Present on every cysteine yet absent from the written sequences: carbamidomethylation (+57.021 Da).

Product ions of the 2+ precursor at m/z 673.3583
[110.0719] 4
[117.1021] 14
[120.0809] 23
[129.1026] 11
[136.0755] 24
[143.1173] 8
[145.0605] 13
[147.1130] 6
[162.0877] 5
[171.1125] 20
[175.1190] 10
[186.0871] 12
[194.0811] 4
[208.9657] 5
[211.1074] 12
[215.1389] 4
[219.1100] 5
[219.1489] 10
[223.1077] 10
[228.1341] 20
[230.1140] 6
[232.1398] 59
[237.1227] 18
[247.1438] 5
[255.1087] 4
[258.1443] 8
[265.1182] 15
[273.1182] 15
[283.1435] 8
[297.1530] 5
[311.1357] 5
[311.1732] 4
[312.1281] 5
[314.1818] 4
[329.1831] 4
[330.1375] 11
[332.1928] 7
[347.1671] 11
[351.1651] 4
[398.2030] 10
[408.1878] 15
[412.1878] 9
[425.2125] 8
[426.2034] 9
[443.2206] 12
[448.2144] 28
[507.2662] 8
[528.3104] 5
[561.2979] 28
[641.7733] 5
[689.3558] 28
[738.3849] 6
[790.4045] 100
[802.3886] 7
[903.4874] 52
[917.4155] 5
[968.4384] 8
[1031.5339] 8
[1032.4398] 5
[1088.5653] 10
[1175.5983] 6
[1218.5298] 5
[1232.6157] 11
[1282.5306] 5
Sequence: LGSGQITQITDGR
How sure: possible
Close rivals: LGSGQITQLTDGR, possible
I/L variants: identical fragment masses.
Neutral mass: 1344.702 Da
Marked peaks, taking the likeliest candidate: {"y1": 175.1190, "y2": 232.1398, "y3": 347.1671, "y4": 448.2144, "y5": 561.2979, "y6": 689.3558, "y7": 790.4045, "y8": 903.4874, "y10": 1088.5653, "y11": 1175.5983, "y12": 1232.6157, "b2": 171.1125, "b3": 258.1443, "b5": 443.2206, "y3-NH3": 330.1375, "y9-H2O++": 507.2662, "b4-H2O": 297.1530, "b5-H2O": 425.2125, "a2": 143.1173, "internal GS": 145.0605, "internal GQ": 186.0871, "internal IT": 215.1389, "internal TQ": 230.1140, "internal SGQ-H2O": 255.1087, "internal SGQ": 273.1182}

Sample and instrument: For digestion, trypsin was used. Mass spectrometer Q Exactive, fragmentation HCD.